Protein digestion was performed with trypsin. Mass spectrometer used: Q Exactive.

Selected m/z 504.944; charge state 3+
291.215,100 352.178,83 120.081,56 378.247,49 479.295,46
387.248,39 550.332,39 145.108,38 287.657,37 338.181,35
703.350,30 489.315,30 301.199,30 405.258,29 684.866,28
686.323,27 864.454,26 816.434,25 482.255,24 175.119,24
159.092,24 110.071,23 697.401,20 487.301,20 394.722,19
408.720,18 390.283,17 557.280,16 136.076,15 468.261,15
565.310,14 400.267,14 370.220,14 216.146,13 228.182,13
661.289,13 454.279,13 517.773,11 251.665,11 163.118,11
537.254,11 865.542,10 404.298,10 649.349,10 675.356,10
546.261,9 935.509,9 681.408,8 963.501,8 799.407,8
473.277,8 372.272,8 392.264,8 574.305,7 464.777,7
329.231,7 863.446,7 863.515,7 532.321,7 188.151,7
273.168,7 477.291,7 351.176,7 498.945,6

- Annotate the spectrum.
  y1+ (291.215), y2+ (378.247), y3+ (479.295), y4+ (550.332), y5+ (697.401), y10++ (649.349), b1+ (216.146), b4+ (574.305), b4++ (287.657), b5+ (703.350), b5++ (352.178), b6+ (816.434), b6++ (408.720), b7+ (963.501), b7++ (482.255), b8++ (517.773), y4-H2O+ (532.321), b4-NH3+ (557.280), b5-NH3+ (686.323), b6-NH3+ (799.407), a1+ (188.151), a5+ (675.356), a7+ (935.509), p-H2O+++ (498.945), immonium F (120.081), cleaved tag (145.108)

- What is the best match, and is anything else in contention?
  (itraq4)-ASRDEIFATSK(itraq4)
Match probability: 90%

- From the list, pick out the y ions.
  y1, y2, y3, y4, y5 and y10.

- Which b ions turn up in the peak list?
  b1, b4, b5, b6, b7 and b8.